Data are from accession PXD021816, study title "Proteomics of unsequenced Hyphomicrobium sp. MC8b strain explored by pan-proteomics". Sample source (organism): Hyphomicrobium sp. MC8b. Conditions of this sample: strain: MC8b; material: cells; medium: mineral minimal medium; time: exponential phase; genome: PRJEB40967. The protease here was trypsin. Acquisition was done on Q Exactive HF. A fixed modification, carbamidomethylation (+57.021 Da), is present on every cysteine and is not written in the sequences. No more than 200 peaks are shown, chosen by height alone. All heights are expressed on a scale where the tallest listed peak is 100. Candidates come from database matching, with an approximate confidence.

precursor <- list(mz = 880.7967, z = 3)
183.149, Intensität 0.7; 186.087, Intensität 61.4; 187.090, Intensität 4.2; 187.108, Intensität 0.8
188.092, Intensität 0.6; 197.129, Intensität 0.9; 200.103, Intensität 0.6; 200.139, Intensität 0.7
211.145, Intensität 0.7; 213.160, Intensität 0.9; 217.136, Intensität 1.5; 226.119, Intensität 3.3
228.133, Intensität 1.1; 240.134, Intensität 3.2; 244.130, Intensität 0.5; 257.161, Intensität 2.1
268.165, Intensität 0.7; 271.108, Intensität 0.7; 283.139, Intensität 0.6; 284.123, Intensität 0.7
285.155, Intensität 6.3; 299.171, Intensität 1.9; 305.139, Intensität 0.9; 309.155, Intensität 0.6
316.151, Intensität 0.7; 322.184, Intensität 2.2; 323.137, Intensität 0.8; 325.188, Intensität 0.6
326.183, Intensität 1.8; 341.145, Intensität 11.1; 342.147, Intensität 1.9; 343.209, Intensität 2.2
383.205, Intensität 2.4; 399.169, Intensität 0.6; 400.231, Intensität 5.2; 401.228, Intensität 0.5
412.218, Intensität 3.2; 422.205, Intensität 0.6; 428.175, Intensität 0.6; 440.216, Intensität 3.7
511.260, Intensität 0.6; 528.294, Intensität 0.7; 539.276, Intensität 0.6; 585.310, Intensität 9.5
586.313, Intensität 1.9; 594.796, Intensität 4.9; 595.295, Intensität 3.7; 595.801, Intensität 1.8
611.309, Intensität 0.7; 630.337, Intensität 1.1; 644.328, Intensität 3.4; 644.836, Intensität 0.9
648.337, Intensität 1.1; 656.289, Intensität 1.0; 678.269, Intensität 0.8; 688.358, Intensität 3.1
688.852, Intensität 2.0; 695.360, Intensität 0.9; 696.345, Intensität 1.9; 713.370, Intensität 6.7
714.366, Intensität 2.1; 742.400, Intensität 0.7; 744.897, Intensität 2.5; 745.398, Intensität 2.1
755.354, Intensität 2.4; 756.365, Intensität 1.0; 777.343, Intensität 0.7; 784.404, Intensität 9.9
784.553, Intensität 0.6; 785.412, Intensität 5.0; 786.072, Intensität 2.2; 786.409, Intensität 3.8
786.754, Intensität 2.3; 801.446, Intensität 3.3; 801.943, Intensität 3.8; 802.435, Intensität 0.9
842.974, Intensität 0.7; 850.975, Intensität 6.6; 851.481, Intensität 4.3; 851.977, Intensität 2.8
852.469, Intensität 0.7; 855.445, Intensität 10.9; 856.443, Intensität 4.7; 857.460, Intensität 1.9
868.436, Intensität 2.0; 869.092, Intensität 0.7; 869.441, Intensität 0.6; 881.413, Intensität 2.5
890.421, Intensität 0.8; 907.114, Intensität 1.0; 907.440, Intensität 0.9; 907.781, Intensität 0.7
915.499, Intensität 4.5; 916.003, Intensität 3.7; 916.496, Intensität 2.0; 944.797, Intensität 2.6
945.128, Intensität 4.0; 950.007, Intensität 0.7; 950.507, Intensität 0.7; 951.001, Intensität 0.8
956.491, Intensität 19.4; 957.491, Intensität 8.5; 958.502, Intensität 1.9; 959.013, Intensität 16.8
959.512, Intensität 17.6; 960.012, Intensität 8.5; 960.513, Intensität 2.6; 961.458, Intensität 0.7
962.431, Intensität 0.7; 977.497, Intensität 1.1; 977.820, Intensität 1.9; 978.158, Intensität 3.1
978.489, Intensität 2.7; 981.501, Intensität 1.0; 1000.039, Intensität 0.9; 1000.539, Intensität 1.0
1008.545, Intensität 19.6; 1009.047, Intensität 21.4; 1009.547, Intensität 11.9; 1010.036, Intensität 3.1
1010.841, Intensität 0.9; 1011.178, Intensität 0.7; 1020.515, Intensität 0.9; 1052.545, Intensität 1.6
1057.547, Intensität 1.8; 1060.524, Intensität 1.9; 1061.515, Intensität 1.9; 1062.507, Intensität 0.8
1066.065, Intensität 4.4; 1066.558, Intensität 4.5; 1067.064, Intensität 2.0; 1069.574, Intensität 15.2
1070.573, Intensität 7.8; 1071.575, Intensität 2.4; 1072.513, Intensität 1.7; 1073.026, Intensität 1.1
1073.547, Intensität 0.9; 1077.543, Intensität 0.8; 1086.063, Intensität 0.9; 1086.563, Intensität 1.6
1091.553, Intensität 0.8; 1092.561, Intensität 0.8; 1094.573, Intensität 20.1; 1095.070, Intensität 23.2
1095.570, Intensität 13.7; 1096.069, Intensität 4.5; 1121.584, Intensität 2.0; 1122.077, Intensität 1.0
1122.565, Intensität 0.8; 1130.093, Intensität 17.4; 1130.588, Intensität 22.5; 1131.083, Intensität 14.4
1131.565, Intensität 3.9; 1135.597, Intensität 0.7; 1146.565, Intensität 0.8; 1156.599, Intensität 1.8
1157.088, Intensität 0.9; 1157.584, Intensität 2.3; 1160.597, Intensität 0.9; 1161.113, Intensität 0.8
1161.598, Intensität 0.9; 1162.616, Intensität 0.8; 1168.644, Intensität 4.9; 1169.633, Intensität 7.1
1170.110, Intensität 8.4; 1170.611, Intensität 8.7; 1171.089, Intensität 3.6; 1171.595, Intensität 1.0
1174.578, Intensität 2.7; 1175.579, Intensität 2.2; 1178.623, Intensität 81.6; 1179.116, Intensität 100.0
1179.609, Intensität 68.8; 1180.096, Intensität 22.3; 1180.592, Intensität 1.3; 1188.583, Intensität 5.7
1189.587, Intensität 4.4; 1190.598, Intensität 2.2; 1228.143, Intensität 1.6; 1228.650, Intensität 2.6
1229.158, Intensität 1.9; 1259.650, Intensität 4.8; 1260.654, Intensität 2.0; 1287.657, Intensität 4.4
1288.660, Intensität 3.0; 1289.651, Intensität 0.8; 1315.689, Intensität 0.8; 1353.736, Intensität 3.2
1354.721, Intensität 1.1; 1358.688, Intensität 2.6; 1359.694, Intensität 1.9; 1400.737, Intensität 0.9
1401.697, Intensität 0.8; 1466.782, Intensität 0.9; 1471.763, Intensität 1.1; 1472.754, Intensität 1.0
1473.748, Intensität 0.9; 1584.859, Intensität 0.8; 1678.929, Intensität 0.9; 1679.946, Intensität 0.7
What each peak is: none
First choice: not identified
Precursor neutral mass: 2639.368 Da